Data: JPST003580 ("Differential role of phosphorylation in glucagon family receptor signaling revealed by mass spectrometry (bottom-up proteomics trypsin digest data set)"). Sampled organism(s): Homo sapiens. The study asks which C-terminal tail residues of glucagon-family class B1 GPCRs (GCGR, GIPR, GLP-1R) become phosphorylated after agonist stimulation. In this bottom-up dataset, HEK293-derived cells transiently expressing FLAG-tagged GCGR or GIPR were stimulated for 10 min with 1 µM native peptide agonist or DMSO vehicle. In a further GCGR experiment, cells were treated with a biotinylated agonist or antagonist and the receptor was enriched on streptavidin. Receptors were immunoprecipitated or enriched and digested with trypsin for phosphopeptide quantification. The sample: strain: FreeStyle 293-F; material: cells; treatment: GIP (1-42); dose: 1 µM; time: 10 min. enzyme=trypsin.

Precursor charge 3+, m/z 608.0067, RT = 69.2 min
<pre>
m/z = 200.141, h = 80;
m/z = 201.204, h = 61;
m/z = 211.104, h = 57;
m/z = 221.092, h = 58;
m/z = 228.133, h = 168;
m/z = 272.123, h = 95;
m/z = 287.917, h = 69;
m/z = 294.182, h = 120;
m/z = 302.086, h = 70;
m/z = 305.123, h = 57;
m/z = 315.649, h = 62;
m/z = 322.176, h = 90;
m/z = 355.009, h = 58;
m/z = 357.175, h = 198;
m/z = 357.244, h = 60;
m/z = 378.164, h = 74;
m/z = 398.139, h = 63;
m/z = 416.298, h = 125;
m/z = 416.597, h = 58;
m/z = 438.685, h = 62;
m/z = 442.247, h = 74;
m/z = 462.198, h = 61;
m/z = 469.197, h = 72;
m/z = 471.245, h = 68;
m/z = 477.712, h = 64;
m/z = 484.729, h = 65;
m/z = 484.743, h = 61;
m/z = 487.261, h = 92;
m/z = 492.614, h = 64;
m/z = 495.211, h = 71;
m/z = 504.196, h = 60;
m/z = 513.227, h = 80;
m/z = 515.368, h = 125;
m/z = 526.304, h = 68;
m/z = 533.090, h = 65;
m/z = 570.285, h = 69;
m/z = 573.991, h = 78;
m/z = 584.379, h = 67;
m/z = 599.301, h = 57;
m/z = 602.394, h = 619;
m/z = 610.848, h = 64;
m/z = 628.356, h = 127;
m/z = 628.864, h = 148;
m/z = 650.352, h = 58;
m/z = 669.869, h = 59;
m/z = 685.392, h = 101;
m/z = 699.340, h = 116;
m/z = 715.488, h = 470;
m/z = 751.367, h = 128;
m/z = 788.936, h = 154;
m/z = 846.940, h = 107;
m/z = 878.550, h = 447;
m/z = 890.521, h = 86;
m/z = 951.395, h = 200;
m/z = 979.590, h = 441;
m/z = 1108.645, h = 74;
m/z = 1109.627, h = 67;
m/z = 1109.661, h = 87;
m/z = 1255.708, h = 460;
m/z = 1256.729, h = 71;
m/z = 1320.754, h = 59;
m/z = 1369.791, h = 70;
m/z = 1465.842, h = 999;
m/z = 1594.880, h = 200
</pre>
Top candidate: NLEPLFETYLSVLRK, 99%
Modifications: none; Theoretical neutral mass: 1821.0036 Da; Share of listed intensity explained: 61%; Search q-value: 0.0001; Source protein: Keratin, type II cytoskeletal 4 (KRT4, P19013); Protein positions: 183-197; Species: Homo sapiens; Precursor neutral mass: 1820.998 Da
Assigned peaks:
y12	1465.842
y5	602.394
y6	715.488
y10	1255.708
y7	878.550
y8	979.590
y13	1594.880
b3	357.175
b2	228.133
y13-H2O 2+	788.936
y10 2+ iso1	628.864
internal PLFETY	751.367
y10 2+	628.356
y3	416.298
y4	515.368
a2	200.141
internal FET	378.164
y9	1108.645
y5-H2O	584.379
b2-NH3	211.104